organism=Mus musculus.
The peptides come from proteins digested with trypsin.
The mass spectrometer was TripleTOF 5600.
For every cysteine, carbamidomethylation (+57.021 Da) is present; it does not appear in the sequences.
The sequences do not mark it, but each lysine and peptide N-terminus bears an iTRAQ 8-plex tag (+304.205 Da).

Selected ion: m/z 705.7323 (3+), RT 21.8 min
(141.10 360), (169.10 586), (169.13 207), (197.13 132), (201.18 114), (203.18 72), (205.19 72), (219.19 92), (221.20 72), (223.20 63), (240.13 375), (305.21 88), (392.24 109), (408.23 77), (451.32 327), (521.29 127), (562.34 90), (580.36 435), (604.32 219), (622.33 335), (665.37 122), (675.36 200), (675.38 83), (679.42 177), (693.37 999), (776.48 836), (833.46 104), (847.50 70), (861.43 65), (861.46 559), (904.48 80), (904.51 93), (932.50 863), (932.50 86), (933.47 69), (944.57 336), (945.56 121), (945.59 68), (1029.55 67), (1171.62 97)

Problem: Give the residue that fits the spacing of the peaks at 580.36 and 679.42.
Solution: They sit 99.06 apart, and that matches valine (V) (residue mass 99.07).

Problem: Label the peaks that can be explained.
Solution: {"451.32": "y1", "580.36": "y2", "679.42": "y3", "776.48": "y4", "944.57": "y6", "392.24": "b1", "521.29": "b2", "622.33": "b3", "693.37": "b4", "861.46": "b6", "932.50": "b7", "1029.55": "b8", "1171.62": "b10", "562.34": "y2-H2O", "604.32": "b3-H2O", "675.36": "b4-H2O", "665.37": "a4", "833.46": "a6", "141.10": "int AP-CO", "169.10": "int AP", "169.13": "int PV-CO", "197.13": "int PV", "240.13": "int APA", "305.21": "tag ion"}

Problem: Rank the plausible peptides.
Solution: SETAPAAPAAPAPVEK
ID confidence: 99%
Could also be: none found

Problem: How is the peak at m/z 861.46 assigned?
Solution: At m/z 861.46 the ion is b6, which denotes the first 6 residues (SETAPA), charge 1+.